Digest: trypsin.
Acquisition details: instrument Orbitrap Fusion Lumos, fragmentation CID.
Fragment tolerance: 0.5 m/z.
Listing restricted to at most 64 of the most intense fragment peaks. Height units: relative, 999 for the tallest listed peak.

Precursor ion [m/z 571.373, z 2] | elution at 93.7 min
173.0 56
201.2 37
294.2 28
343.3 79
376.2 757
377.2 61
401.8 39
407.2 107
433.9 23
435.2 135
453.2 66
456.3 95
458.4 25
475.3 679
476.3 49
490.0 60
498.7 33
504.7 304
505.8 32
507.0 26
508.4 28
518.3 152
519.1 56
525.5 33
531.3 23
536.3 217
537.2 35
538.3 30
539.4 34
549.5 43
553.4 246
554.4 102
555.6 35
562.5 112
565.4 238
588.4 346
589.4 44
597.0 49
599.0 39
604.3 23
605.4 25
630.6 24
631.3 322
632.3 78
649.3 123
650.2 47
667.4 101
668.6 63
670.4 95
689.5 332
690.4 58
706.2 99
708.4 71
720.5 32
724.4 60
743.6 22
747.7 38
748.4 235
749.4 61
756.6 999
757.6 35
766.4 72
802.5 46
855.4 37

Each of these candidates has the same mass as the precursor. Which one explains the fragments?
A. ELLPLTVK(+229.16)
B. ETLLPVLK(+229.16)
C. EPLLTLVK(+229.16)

C fits best. Counting the matched b and y ions gives 7 for A, 7 for B and 12 for C.

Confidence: 99%
Peak annotations:
376.2 y1
377.2 y1 M+1
435.2 b4-H2O
453.2 b4
475.3 y2
476.3 y2 M+1
536.3 b5-H2O
537.2 b5-H2O M+1
562.5 p-H2O++
588.4 y3
589.4 y3 M+1
649.3 b6-H2O
650.2 b6-H2O M+1
667.4 b6
689.5 y4
690.4 y4 M+1
748.4 b7-H2O
749.4 b7-H2O M+1
766.4 b7
802.5 y5